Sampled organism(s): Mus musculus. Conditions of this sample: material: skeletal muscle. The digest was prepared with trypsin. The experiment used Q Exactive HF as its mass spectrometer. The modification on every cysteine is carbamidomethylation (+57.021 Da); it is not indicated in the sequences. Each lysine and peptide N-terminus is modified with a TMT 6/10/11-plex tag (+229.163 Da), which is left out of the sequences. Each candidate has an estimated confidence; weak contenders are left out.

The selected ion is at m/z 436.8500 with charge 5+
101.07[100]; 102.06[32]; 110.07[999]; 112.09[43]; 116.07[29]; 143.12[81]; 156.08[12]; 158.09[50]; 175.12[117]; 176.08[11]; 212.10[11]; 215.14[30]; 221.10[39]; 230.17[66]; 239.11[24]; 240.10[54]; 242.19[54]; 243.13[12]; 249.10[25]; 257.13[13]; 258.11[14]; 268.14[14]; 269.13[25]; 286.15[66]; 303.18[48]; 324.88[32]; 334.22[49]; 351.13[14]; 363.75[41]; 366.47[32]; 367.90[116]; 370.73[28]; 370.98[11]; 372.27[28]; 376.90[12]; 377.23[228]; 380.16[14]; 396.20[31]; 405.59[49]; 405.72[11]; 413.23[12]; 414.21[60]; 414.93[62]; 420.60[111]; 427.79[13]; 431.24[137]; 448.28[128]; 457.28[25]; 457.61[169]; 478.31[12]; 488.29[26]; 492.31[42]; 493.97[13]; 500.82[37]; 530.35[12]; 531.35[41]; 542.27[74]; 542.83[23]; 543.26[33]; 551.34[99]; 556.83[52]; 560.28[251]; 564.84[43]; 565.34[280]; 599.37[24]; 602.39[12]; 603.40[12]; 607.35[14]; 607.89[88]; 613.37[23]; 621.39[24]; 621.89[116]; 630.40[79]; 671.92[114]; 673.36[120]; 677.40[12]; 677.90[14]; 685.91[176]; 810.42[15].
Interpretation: RKQEELQHLEQQR (prob. 0.90)
Mods: only the fixed ones | Chemical formula: C87[13C]8H160N28[15N]2O28 | Precursor error: -4.2 ppm | Share of listed intensity explained: 70% | Cleavages seen: 10 of 12 | Taxon: Mus musculus | Neutral mass: 2179.214 Da | Stretches of unproven order: R1-K2, Q3-E4
Interpreted peaks:
| m/z | ion |
|---|---|
| 101.07 | imm(Q) |
| 102.06 | imm(E) |
| 110.07 | imm(H) |
| 112.09 | imm(R-NH3) |
| 158.09 | y1-NH3 |
| 175.12 | y1 |
| 215.14 | int(EL-CO) |
| 230.17 | intact tag |
| 240.10 | int(QE-H2O) |
| 243.13 | int(EL) |
| 257.13 | int(QQ) |
| 258.11 | int(QE) |
| 286.15 | y2-NH3 |
| 303.18 | y2 |
| 334.22 | b4+++ |
| 363.75 | b2-NH3++ |
| 372.27 | b2++ |
| 377.23 | b5+++ |
| 405.72 | y6++ |
| 413.23 | y3-H2O |
| 414.21 | y3-NH3 |
| 414.93 | b6+++ |
| 427.79 | b3-NH3++ |
| 431.24 | y3 |
| 457.61 | b7+++ |
| 492.31 | b4-NH3++ |
| 500.82 | b4++ |
| 542.27 | y4-H2O |
| 556.83 | b5-NH3++ |
| 560.28 | y4 |
| 565.34 | b5++ |
| 613.37 | b6-NH3++ |
| 621.89 | b6++ |
| 673.36 | y5 |
| 677.40 | b7-NH3++ |
| 677.90 | b7-NH3++ iso1 |
| 685.91 | b7++ |
| 810.42 | y6 |